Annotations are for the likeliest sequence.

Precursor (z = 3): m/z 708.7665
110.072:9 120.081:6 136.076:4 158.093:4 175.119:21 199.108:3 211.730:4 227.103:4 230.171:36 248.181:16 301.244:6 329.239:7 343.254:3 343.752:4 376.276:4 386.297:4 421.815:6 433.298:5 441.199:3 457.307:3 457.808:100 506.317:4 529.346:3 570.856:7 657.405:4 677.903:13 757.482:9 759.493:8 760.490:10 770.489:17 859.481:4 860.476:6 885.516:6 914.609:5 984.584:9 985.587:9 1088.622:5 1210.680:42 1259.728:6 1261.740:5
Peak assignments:
m/z 175.119: y1 +R
m/z 529.346: y5
m/z 657.405: y6 +Q
m/z 770.489: y7 +L
m/z 885.516: y8 +D
m/z 984.584: y9 +V
m/z 1210.680: y11 +PE
m/z 329.239: b1 +(tmt)-V
m/z 343.752: b2 2+ +K(tmt)
m/z 914.609: b4 +LD
m/z 457.808: b4 2+
m/z 570.856: b6 2+ +PE
m/z 677.903: b8 2+ +VD
m/z 158.093: y1-NH3
m/z 301.244: a1
m/z 199.108: internal PE-CO
m/z 227.103: internal PE
m/z 441.199: internal DPEV
m/z 230.171: intact tag
m/z 985.587: y9 isotope
Candidate sequences:
#1 (tmt)-VK(tmt)LDPEVDLQAIAVR (99%)
Elemental formula: C90[13C]8H168N22[15N]2O27; Monoisotopic mass: 2123.2720 Da; Error: +2.7 ppm; Intensity explained: 72%; Cleavages seen: 9 of 14; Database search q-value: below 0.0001; Neutral mass: 2123.278 Da; Order taken from the database: L3-D4, P5-E6, A11-V14

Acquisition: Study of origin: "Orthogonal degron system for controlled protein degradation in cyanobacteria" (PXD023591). The sample was taken from Synechococcus elongatus PCC 7942 = FACHB-805. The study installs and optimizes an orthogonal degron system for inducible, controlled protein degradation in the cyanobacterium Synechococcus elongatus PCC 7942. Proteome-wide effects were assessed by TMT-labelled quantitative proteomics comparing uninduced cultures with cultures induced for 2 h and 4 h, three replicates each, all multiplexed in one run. Acetone precipitation, TFE-assisted reduction/alkylation, trypsin/LysC digestion, C18 StageTip cleanup, TMT labelling and pooling; nanoLC C18 125-min gradient on Q Exactive HF-X, top-15 HCD DDA. Cleaved with trypsin.